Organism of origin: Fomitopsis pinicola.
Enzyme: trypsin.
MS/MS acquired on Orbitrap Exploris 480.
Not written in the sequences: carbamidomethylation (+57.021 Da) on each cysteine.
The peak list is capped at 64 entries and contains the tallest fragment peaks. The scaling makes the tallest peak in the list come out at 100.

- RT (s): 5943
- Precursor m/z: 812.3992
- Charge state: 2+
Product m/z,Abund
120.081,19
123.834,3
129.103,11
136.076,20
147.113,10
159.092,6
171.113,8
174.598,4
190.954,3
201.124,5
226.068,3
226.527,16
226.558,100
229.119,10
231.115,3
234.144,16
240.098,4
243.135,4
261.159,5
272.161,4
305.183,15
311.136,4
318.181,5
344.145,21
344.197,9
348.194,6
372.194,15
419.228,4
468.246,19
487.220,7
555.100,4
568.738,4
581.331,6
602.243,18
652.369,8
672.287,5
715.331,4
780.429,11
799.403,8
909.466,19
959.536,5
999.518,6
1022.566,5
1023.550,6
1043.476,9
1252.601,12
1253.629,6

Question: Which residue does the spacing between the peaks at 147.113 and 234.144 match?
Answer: With a residue mass of 87.032, serine (S) matches the gap of 87.031.

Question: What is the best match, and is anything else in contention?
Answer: [Gln->pyro-Glu]-QFIDDLEQALYASK
Confidence: confident, 99%
Runners-up: nothing close

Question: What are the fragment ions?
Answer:
120.08: F immonium
129.10: y1-H2O
136.08: Y immonium
147.11: y1
201.12: int ID-CO
229.12: int ID
231.12: a2
234.14: y2
243.14: int LE
261.16: int FI
305.18: y3
344.15: int IDD
344.20: a3
348.19: int ALY
372.19: b3
419.23: int ALYA
468.25: y4
487.22: b4
581.33: y5
602.24: b5
652.37: y6
715.33: b6
780.43: y7
909.47: y8
1022.57: y9
1043.48: b9
1252.60: y11

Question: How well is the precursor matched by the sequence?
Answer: The computed m/z is 812.3987; the error is therefore +0.6 ppm.